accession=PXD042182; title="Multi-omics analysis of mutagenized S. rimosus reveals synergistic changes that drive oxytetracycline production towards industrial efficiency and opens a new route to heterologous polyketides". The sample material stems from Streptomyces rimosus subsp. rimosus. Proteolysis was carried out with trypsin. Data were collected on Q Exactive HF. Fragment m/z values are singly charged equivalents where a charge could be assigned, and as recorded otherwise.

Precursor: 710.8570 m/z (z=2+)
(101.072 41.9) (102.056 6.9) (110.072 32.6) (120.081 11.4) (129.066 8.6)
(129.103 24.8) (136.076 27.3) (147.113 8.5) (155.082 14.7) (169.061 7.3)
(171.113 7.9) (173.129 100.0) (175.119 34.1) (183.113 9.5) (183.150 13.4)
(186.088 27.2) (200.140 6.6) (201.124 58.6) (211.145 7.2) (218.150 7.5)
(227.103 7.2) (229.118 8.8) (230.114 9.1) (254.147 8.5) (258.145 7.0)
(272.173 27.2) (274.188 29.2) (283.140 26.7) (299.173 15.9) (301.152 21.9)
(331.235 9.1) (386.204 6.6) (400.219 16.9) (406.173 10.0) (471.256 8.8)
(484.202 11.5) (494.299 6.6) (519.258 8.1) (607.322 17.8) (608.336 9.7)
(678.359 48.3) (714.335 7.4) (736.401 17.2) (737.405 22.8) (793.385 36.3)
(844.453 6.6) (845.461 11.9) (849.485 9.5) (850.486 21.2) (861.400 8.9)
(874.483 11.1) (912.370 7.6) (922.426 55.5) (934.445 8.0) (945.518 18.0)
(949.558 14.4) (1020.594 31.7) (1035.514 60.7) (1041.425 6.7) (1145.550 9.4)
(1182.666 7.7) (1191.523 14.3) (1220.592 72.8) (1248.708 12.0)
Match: TVGQLEDAGFEVR
ID confidence: almost certain
Close rivals: n/a
Modifications: none; Formula: C61H97N17O22; Error: +0.0 ppm; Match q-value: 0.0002; Protein: Cyclopropane-fatty-acyl-phospholipid synthase (cfa1, A0ABY3Z6H0); Organism: Streptomyces rimosus
Peaks accounted for: [(175.119, "y1"), (274.188, "y2"), (607.322, "y5"), (678.359, "y6"), (793.385, "y7"), (922.426, "y8"), (1035.514, "y9"), (1220.592, "y11"), (201.124, "b2"), (258.145, "b3"), (386.204, "b4"), (183.113, "b2-H2O"), (173.129, "a2"), (129.066, "int. AG"), (186.088, "int. GQ"), (229.118, "int. EV"), (299.173, "int. GQL"), (101.072, "imm. Q"), (102.056, "imm. E"), (120.081, "imm. F")]